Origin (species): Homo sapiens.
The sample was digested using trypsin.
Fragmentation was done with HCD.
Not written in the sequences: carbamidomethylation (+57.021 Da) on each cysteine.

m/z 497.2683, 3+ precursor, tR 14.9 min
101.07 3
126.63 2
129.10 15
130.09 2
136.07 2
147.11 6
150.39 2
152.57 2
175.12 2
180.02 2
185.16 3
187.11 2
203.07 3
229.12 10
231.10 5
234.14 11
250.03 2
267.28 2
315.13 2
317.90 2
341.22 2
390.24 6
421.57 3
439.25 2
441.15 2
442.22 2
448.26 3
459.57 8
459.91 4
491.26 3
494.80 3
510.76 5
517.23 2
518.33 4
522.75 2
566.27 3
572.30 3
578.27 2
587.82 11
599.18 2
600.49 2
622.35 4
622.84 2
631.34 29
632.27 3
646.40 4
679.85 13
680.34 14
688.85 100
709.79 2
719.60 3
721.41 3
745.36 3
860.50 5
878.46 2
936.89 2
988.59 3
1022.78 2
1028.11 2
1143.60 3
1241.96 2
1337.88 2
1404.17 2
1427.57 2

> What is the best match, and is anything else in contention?
LN(deam)SGEKDVQKGVSK [almost certain]

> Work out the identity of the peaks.
101.07 = immonium Q, 129.10 = y1-H2O, 130.09 = y1-NH3, 147.11 = y1, 187.11 = y4-NH3^2, 203.07 = internal-N(deam)S, 229.12 = b2, 234.14 = y2, 390.24 = y4, 459.57 = y13^3, 491.26 = precursor-H2O^3, 494.80 = y9^2, 518.33 = y5, 587.82 = y11^2, 622.84 = y12-NH3^2, 631.34 = y12^2, 646.40 = y6, 679.85 = y13-H2O^2, 680.34 = y13-NH3^2, 688.85 = y13^2